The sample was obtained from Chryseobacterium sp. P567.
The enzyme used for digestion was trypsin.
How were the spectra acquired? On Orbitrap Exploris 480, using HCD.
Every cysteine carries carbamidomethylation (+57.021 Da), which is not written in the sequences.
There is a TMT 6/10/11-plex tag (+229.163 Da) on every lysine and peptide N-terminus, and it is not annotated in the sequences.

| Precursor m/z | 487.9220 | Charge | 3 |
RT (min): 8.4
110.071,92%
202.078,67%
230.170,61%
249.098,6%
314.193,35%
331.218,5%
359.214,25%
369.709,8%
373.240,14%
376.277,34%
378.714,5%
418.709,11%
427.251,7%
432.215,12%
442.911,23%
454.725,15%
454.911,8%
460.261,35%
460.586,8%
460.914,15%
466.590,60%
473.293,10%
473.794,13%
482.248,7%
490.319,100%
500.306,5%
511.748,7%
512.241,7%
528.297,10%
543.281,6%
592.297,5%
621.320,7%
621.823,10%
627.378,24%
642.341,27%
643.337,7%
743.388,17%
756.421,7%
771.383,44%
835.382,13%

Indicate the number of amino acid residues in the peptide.
8 residues in total.

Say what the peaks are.
376.277 [y1 +K], 490.319 [y2 +N], 627.378 [y3 +H], 314.193 [y3^2+], 756.421 [y4 +E], 378.714 [y4^2+], 543.281 [y7^2+ +NTN], 592.297 [b3 +M[+15.9949]NT], 835.382 [b5 +NE], 473.293 [y2-17], 369.709 [y4-18^2+], 427.251 [b2-64], 528.297 [b3-64], 642.341 [b4-64], 771.383 [b5-64], 466.590 [p-64^3+], 482.248 [p-17^3+], 110.071 [imm H], 230.170 [cleaved tag]

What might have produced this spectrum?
{"M[+15.9949]NTNEHNK": "near certain"}

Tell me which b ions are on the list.
b3 and b5.